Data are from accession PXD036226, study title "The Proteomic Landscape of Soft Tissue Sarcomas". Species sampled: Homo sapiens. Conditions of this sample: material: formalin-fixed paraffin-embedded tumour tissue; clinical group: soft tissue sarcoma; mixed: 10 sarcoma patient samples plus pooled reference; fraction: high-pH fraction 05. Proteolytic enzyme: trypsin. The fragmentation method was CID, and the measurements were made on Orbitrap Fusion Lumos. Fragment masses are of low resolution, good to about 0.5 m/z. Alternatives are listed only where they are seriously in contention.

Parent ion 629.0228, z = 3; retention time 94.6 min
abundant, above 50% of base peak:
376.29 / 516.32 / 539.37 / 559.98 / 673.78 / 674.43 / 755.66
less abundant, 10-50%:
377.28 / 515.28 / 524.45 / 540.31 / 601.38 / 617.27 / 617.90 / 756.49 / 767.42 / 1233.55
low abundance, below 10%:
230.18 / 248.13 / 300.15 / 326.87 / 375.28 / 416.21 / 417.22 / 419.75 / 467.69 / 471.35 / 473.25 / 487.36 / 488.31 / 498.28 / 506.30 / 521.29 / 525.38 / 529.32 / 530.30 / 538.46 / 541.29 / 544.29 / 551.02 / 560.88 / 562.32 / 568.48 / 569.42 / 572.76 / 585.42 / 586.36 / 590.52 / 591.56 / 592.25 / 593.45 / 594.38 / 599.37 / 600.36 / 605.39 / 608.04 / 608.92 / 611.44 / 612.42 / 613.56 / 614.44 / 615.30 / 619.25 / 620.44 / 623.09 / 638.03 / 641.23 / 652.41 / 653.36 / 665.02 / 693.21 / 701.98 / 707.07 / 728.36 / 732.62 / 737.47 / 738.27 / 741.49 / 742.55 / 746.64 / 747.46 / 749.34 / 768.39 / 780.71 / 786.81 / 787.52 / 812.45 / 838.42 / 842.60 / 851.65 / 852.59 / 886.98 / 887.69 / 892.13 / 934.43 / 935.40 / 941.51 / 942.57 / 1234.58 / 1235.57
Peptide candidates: {"[+229.1629]-YISPDQ[+0.9840]LADLYK[+229.1629]": 0.85, "other": 0.15}
Modifications: a TMT 6/10/11-plex tag on the N-terminus, deamidation on Q6 and a TMT 6/10/11-plex tag on K12 | Molecular formula: C82[13C]8H139N15[15N]2O26 | Monoisotopic mass: 1884.0286 Da | Mass error: +9.5 ppm | Intensity explained: 56% | Source protein: Alpha-enolase (ENO1, P06733) | Position in protein: 270-281 | Species: Homo sapiens
Labelled peaks: 376.29 [y1]; 377.28 [y1+i]; 488.31 [b2-H2O]; 506.30 [b2]; 515.28 [b7-H2O²⁺]; 521.29 [y2-H2O]; 524.45 [b7²⁺]; 539.37 [y2]; 540.31 [y2+i]; 559.98 [b8²⁺]; 593.45 [b3]; 594.38 [b3+i]; 617.27 [b9²⁺]; 652.41 [y3]; 653.36 [y3+i]; 673.78 [b10²⁺]; 755.66 [b11²⁺]; 767.42 [y4]; 768.39 [y4+i]; 838.42 [y5]; 934.43 [b6]; 935.40 [b6+i]; 1233.55 [b9]; 1234.58 [b9+i]